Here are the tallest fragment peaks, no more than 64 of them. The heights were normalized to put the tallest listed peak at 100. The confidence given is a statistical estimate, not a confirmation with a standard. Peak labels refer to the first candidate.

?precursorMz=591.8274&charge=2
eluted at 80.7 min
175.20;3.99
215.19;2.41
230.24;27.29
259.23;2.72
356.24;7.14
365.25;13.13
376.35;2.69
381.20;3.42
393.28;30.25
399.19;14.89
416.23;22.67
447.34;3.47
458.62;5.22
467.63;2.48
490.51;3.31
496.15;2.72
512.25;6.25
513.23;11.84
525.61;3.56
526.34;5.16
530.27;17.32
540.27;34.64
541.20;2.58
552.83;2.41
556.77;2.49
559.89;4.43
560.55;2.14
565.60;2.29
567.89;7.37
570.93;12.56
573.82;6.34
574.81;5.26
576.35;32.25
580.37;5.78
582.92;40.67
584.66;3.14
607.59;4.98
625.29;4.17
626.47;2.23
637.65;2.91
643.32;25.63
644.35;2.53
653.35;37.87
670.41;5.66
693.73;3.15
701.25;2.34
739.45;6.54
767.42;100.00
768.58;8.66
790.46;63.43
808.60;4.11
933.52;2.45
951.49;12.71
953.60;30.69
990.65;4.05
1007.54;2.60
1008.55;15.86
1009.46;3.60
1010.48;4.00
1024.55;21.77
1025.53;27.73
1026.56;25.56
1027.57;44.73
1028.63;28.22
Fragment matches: 175.20 y1 +R | 416.23 y4 +PSG | 530.27 y5 +N | 643.32 y6 +I | 790.46 y7 +F | 393.28 b1 +[+229.1629]-Y | 540.27 b2 +F | 653.35 b3 +I | 767.42 b4 +N | 951.49 b6 +PS | 1008.55 b7 +G | 215.19 y2-17 | 399.19 y4-17 | 513.23 y5-17 | 933.52 b6-18 | 365.25 a1 | 739.45 a4 | 582.92 parent-18(2+) | 541.20 b2+i | 644.35 y6+i | 768.58 b4+i | 1009.46 b7+i
First choice: [+229.1629]-YFINPSGR
Confidence in the match: 99%
Elemental formula: C52[13C]4H84N13[15N]O14
Precursor mass error: +0.5 ppm
Share of listed intensity explained: 55%
Observed mass: 1181.640 Da

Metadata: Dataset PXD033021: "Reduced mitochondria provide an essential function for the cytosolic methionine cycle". The sample is from Paratrimastix pyriformis. Recorded for this sample: material: cells; tmt channels: differential centrifugation subcellular fractions (LOPIT). Digestion enzyme: trypsin. Run on Orbitrap Fusion, fragmented with CID. MS2 resolution: low (0.5 m/z tolerance).